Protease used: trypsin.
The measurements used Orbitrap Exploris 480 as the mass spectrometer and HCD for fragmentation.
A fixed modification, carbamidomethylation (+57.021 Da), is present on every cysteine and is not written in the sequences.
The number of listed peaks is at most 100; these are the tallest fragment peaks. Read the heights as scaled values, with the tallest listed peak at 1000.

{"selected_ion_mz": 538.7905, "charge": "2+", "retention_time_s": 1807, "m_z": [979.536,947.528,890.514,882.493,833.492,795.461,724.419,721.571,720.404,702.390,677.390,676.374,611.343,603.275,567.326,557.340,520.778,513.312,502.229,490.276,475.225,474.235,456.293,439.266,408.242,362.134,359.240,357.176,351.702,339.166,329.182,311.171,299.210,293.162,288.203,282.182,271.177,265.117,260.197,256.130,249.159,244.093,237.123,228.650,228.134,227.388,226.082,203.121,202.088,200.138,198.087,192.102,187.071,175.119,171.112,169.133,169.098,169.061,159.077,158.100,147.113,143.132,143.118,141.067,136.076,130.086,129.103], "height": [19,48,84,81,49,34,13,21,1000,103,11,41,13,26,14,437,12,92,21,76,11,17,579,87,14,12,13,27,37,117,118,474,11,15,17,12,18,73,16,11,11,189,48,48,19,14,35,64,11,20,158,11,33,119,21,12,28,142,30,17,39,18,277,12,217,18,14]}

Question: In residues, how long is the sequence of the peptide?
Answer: A total of 10 residues.

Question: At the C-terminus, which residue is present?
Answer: Arginine, R.

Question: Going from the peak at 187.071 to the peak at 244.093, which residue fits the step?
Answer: The match is glycine (G): gap 57.022, residue mass 57.021.

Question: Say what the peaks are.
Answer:
175.119	y1
288.203	y2
359.240	y3
456.293	y4
557.340	y5
720.404	y6
833.492	y7
890.514	y8
947.528	y9
187.071	b2
244.093	b3
357.176	b4
271.177	y2-NH3
439.266	y4-NH3
702.390	y6-H2O
351.702	y6-H2O^2
408.242	y7-H2O^2
169.061	b2-H2O
226.082	b3-H2O
339.166	b4-H2O
502.229	b5-H2O
603.275	b6-H2O
159.077	a2
329.182	a4
143.118	GI-CO internal
169.098	PA internal
171.112	GI internal
228.134	GGI internal
237.123	YT-CO internal
265.117	YT internal
282.182	PAL internal
136.076	Imm-Y

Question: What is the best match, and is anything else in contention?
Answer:
1. EGGIYTPALR (very high, 99%)

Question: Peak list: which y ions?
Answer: y1, y2, y3, y4, y5, y6, y7, y8 and y9.

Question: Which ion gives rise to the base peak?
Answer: m/z: 720.404 | Ion: y6 | Description: the last 6 residues (YTPALR), charge 1+

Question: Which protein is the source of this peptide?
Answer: NADH-quinone oxidoreductase subunit G (nuoG, Q8XCX2, Escherichia coli), residues 358 to 367.